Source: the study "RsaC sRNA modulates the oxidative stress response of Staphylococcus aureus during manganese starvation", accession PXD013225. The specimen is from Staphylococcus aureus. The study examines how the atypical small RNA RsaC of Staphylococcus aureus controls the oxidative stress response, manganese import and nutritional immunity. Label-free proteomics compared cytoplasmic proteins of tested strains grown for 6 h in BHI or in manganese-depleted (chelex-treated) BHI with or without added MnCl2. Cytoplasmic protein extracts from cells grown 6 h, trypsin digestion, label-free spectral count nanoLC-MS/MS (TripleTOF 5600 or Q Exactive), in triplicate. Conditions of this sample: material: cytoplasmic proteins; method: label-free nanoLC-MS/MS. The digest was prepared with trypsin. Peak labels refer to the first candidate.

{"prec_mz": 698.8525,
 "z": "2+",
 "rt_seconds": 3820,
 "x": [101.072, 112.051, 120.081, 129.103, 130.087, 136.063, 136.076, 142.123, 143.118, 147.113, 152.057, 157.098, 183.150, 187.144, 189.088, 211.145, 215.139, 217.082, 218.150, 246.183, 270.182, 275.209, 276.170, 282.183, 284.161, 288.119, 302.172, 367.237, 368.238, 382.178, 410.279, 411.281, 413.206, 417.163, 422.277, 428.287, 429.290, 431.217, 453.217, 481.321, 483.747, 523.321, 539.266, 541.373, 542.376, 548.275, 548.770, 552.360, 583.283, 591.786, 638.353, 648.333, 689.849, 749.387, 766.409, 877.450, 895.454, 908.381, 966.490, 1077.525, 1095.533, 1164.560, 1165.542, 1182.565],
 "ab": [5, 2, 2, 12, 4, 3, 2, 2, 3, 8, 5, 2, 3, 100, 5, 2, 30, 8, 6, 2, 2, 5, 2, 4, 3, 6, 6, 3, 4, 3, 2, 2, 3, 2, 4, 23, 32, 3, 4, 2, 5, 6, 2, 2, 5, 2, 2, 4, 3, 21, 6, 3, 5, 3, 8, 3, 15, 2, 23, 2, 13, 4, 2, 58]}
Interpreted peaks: y1 +K at 147.113, y2 +K at 275.209, y3 +F at 422.277, y4 +T at 523.321, y5 +D at 638.353, y6 +Q at 766.409, y7 +E at 895.454, y8 +A at 966.490, y8 2+ at 483.747, y9 +E at 1095.533, y9 2+ at 548.275, y10 +S at 1182.565, y10 2+ at 591.786, y11 2+ +L at 648.333, b2 +TL at 215.139, b3 +S at 302.172, b4 +E at 431.217, y1-H2O at 129.103, y1-NH3 at 130.087, y6-NH3 at 749.387, y7-H2O at 877.450, y9-H2O at 1077.525, y9-H2O 2+ at 539.266, y10-H2O at 1164.560, y10-NH3 at 1165.542, b3-H2O at 284.161, b4-H2O at 413.206, a2 at 187.144, precursor-H2O 2+ at 689.849, SE-CO internal at 189.088, SE internal at 217.082, FK internal at 276.170, SEA internal at 288.119, SEAE internal at 417.163, imm. Q at 101.072, imm. F at 120.081
Leading candidate: TLSEAEQDTFKK
Conf.: high
Modified residues: none
Calculated mass: 1395.6882 Da
Precursor error: +1.6 ppm
Matched intensity: 75%
Precursor neutral mass: 1395.690 Da